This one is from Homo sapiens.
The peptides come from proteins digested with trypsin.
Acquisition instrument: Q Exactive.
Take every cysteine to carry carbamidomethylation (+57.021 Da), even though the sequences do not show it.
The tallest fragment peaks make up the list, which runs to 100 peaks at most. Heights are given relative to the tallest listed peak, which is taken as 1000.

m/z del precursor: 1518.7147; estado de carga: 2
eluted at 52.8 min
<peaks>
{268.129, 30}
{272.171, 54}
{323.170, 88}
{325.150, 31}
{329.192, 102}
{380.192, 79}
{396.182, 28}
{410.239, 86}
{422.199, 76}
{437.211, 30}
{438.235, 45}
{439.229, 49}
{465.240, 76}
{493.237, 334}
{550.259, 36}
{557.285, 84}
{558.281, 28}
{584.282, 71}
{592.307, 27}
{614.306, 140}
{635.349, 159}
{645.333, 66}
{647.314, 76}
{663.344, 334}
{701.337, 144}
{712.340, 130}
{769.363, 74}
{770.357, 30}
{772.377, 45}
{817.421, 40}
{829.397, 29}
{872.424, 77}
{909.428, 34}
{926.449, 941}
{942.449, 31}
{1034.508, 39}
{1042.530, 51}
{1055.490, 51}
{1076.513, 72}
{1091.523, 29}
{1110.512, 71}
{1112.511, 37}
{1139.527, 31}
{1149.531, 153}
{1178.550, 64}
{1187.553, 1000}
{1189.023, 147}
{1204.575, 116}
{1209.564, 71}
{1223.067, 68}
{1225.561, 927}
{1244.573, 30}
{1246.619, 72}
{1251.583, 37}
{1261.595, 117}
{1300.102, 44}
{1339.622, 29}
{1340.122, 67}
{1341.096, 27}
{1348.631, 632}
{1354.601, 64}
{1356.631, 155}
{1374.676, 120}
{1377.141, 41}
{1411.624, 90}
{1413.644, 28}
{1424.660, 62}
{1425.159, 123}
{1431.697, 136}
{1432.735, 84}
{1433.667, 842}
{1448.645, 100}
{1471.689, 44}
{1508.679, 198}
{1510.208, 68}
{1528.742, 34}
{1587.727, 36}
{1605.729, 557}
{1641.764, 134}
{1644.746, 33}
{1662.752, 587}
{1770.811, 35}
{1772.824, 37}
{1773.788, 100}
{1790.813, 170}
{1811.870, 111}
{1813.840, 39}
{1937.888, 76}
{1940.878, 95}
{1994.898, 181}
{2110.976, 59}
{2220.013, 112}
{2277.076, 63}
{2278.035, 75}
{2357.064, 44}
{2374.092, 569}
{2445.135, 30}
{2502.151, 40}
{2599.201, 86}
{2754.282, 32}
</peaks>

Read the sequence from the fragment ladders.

The precursor's neutral mass is 3035.415 Da, given m/z 1518.7147 and charge 2+.

y series (read from the C-terminus; start 19.018, water plus a proton):
y2 272.171: +253.153 = a mass that would fit P + R
y3 329.192: +57.021 = G
y5 557.285: +228.093 = a mass that would fit D + L/I, or E + V, or M + P, or N + N
y6 614.306: +57.021 = G
y7 701.337: +87.031 = S
y8 772.377: +71.040 = A
y9 829.397: +57.020 = G
y10 926.449: +97.052 = P
y11 1055.490: +129.041 = E
y12 1112.511: +57.021 = G
y13 1225.561: +113.050 = P(+15.99)
y14 1354.601: +129.040 = E
y15 1411.624: +57.023 = G
y16 1508.679: +97.055 = P
y17 1605.729: +97.050 = P
y18 1662.752: +57.023 = G
y19 1790.813: +128.061 = Q
y20 1937.888: +147.075 = F
y21 1994.898: +57.010 = G
y23 2220.013: +225.115 = a mass that would fit P + Q
y25 2374.092: +154.079 = a mass that would fit G + P
y26 2445.135: +71.043 = A
y27 2502.151: +57.016 = G
y28 2599.201: +97.050 = P
MH+ minus the last y ion: 437.22 = an unread stretch

b series, read from the N-terminus, starting from a proton (1.007):
b ion 438.235: +437.228 = an unread stretch
b ion 592.307: +154.072 = a mass that would fit G + P
b ion 663.344: +71.037 = A
b ion 817.421: +154.077 = a mass that would fit G + P
b ion 1042.530: +225.109 = a mass that would fit P + Q
b ion 1246.619: +204.089 = a mass that would fit F + G
b ion 1374.676: +128.057 = Q
b ion 1431.697: +57.021 = G
b ion 1528.742: +97.045 = P
b ion 1811.870: +283.128 = a mass that would fit P + W
b ion 2110.976: +299.106 = an unread stretch

Reading, N- to C-terminus: [437.228]PGA[154.077][225.109]GFQGPPGEP[+15.9949]GEPGASG[228.093]G[253.153] (unresolved stretches are given as masses).

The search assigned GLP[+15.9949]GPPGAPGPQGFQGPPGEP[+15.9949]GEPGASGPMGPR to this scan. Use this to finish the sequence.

437.228: GLP[+15.9949]GP, 437.227 by calculation
154.077: PG, 154.074 by calculation
225.109: PQ, 225.111 by calculation
228.093: PM, 228.093 by calculation
253.153: PR, 253.154 by calculation
Peptide mass: 3035.420 Da (calculated).

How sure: very likely
Assigned peaks: P[+15.9949]GP internal at 268.129; y2 at 272.171; b4-H2O at 323.170; y3 at 329.192; PGPQ internal at 380.192; a5 at 410.239; P[+15.9949]GPPG internal at 422.199; PGPQG internal at 437.211; b5 at 438.235; P[+15.9949]GPPGA internal at 493.237; y5 at 557.285; PGPQGF internal at 584.282; b7 at 592.307; y6 at 614.306; a8 at 635.349; b8-H2O at 645.333; b8 at 663.344; y7 at 701.337; y8 at 772.377; b10 at 817.421; y9 at 829.397; y10-NH3 at 909.428; y10 at 926.449; b12 at 1042.530; y11 at 1055.490; y23++ at 1110.512; y12 at 1112.511; y25-H2O++ at 1178.550; y25++ at 1187.553; y26++ at 1223.067; y13 at 1225.561; b14 at 1246.619; y27++ at 1251.583; y28++ at 1300.102; y29-H2O++ at 1339.622; y29-NH3++ at 1340.122; y29++ at 1348.631; y14 at 1354.601; b15 at 1374.676; y30++ at 1377.141; y15 at 1411.624; y31-H2O++ at 1424.660; y31-NH3++ at 1425.159; b16 at 1431.697; y31++ at 1433.667; y16 at 1508.679; precursor-NH3++ at 1510.208; b17 at 1528.742; y17-H2O at 1587.727; y17 at 1605.729; y18-H2O at 1644.746; y18 at 1662.752; y19-NH3 at 1773.788; y19 at 1790.813; b20 at 1811.870; y20 at 1937.888; y21 at 1994.898; b23 at 2110.976; y23 at 2220.013; y25-NH3 at 2357.064; y25 at 2374.092; y26 at 2445.135; y27 at 2502.151; y28 at 2599.201